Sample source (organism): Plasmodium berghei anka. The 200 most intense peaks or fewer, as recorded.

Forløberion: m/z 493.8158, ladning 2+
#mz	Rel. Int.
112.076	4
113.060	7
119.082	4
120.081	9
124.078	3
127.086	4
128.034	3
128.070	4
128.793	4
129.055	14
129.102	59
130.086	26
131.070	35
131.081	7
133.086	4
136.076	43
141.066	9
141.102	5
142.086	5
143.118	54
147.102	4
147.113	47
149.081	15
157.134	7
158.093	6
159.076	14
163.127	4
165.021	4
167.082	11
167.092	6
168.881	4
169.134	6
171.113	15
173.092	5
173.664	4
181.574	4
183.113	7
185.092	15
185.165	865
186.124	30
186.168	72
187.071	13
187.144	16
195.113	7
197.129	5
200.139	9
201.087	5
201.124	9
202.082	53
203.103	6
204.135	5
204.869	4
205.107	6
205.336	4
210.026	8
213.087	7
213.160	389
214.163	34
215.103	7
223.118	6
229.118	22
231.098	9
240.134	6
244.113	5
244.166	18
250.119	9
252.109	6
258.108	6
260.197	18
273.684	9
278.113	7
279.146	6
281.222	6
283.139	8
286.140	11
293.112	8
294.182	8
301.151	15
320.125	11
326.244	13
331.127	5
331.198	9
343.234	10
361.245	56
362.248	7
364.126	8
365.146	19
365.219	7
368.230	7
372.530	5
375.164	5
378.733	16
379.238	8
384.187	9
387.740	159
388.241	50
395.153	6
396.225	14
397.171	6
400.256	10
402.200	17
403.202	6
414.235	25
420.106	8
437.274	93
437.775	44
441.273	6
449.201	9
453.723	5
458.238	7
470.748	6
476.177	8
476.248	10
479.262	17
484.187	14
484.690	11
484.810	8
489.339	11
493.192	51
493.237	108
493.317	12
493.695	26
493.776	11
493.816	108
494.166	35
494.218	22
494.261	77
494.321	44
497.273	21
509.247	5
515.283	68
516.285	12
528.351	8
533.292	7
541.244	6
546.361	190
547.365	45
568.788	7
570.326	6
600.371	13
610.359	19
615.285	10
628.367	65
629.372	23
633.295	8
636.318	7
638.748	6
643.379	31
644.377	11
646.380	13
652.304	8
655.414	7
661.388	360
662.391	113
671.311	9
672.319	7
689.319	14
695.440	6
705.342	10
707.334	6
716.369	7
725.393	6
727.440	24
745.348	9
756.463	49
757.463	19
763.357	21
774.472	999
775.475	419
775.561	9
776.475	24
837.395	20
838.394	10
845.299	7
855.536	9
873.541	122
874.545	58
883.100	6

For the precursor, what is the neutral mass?
985.617 Da, i.e. (m/z − 1.00728) × 2.

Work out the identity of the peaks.
129.102 (y1-H2O), 130.086 (y1-NH3), 147.113 (y1), 185.165 (a2), 186.124 (int GK), 186.168 (a2 M+1), 201.124 (int IN(deam)-CO), 213.160 (b2), 214.163 (b2 M+1), 229.118 (int IN(deam)), 260.197 (y2), 273.684 (y5++), 286.140 (int IN(deam)G), 301.151 (int N(deam)GK), 326.244 (b3), 331.198 (y6++), 343.234 (y3-H2O), 361.245 (y3), 362.248 (y3 M+1), 378.733 (y7-H2O++), 379.238 (y7-H2O++ M+1), 387.740 (y7++), 388.241 (y7++ M+1), 400.256 (int GKTL), 402.200 (int N(deam)GKT), 403.202 (int N(deam)GKT M+1), 414.235 (int IN(deam)GK), 437.274 (y8++), 437.775 (y8++ M+1), 441.273 (b4), 484.810 (parent-H2O++), 489.339 (y4), 493.816 (parent++), 528.351 (y5-H2O), 546.361 (y5), 547.365 (y5 M+1), 643.379 (y6-H2O), 644.377 (y6-H2O M+1), 661.388 (y6), 662.391 (y6 M+1), 727.440 (b7), 756.463 (y7-H2O), 757.463 (y7-H2O M+1), 774.472 (y7), 775.475 (y7 M+1), 776.475 (y7 M+2), 855.536 (y8-H2O), 873.541 (y8), 874.545 (y8 M+1)

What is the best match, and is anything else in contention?
  LVIN(deam)GKTLK, probability 0.99

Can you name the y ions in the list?
y1, y2, y3, y4, y5, y6, y7 and y8.

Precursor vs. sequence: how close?
From the calculated m/z, 493.8159, an error of -0.1 ppm follows.

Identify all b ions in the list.
b2, b3, b4 and b7.

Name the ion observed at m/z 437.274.
m/z 437.274: y8++, the last 8 residues (VINGKTLK), charge 2+.